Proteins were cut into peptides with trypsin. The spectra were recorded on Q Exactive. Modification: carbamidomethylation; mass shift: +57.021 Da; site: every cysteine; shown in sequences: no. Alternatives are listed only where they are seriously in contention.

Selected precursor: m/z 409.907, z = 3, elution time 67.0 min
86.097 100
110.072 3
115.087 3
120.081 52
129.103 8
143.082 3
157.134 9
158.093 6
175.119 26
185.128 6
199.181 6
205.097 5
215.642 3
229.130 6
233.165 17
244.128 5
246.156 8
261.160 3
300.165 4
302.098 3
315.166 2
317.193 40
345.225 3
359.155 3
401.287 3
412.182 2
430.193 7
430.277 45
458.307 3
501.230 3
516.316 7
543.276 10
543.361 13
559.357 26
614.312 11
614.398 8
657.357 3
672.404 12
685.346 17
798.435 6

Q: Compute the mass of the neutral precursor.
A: It comes to 1226.699 Da, via (m/z − 1.00728) × 3.

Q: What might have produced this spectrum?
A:
- KDDALAALLAAR 99%

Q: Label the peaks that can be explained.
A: imm L/I (86.097); int AA-28 (115.087); int AA (143.082); int AL-28 (157.134); y1-17 (158.093); y1 (175.119); int AL (185.128); y4^2+ (215.642); y2-17 (229.130); b2 (244.128); y2 (246.156); y3-17 (300.165); int DDA (302.098); y3 (317.193); b3 (359.155); b4-18 (412.182); b4 (430.193); y4 (430.277); b5 (543.276); y5 (543.361); b6 (614.312); y6 (614.398); a7 (657.357); b7 (685.346); b8 (798.435)

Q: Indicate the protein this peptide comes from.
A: Tetratricopeptide repeat protein (MXAN_3438, Q1D6T8), residues 307 to 318.